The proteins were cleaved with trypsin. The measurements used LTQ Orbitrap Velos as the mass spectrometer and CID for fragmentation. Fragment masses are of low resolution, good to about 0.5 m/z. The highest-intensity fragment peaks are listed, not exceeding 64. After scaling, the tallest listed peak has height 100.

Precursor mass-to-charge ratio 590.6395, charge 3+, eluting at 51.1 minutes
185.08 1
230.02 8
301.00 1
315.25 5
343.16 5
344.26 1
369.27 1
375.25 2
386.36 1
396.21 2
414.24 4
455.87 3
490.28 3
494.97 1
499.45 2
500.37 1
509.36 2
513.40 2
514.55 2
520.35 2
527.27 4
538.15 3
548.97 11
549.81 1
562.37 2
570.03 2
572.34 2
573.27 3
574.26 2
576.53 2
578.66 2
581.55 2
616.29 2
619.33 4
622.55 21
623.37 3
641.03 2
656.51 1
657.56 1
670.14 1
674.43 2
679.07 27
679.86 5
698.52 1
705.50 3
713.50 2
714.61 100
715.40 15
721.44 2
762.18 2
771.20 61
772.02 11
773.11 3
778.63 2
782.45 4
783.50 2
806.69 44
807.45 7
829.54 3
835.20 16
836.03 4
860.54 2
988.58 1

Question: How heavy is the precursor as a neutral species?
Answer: 1768.897 Da = 3 × (m/z − 1.00728).

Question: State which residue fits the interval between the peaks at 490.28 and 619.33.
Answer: A difference of 129.05 is observed; it matches glutamate (E), residue mass 129.04.

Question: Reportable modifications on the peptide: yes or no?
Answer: The answer is no.

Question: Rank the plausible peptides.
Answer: {"TGAIALFGEKYEDTVR": "confident"}

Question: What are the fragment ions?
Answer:
230.02: b3
315.25: a4
343.16: b4
414.24: b5
455.87: y7 2+
490.28: y4
509.36: b6-H2O
527.27: b6
548.97: y9 2+
576.53: b11 2+
619.33: y5
622.55: y10 2+
641.03: b12 2+
674.43: b7
679.07: y11 2+
705.50: y12-H2O 2+
714.61: y12 2+
771.20: y13 2+
782.45: y6
783.50: y6 M+1
806.69: y14 2+
835.20: y15 2+
988.58: b10